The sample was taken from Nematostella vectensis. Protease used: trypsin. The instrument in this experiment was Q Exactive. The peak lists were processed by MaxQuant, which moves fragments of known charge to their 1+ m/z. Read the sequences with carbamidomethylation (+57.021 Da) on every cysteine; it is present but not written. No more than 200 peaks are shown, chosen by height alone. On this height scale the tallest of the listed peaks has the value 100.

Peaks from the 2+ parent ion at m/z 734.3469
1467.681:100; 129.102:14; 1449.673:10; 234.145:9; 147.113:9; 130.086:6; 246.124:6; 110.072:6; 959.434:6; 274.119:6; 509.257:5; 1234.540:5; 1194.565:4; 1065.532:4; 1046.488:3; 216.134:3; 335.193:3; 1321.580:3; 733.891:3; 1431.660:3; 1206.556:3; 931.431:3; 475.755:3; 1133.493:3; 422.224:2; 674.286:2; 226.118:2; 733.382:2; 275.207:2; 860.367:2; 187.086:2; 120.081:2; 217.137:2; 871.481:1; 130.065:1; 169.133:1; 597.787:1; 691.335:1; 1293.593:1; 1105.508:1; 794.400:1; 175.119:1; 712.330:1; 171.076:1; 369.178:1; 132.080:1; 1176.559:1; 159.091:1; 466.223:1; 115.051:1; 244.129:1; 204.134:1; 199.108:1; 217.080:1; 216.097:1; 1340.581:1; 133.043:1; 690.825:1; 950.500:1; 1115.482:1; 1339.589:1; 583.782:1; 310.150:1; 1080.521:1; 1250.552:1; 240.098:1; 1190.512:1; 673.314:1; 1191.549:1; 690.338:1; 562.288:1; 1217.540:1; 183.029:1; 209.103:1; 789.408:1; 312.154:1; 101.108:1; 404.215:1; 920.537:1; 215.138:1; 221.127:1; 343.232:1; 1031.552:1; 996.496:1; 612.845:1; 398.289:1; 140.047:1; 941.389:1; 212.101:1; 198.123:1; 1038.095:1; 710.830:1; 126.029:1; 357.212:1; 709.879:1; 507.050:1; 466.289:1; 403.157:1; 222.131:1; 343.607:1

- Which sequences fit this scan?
  SWEDRWVSSTSK
Conf.: 99%

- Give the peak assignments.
  147.113: y1, 234.145: y2, 335.193: y3, 422.224: y4, 509.257: y5, 794.400: y7, 950.500: y8, 475.755: y8²⁺, 1065.532: y9, 1194.565: y10, 597.787: y10²⁺, 690.825: y11²⁺, 274.119: b2, 403.157: b3, 674.286: b5, 860.367: b6, 959.434: b7, 1133.493: b9, 1234.540: b10, 1321.580: b11, 129.102: y1-H2O, 130.086: y1-NH3, 216.134: y2-H2O, 404.215: y4-H2O, 1176.559: y10-H2O, 1115.482: b9-H2O, 246.124: a2, 1105.508: a9, 1206.556: a10, 1467.681: parent, 101.108: immonium K, 159.091: immonium W

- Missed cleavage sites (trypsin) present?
  The missed-cleavage count is 1, with no cut after R5.

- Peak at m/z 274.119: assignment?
  That peak, m/z 274.119, is b2: the first 2 residues (SW), charge 1+.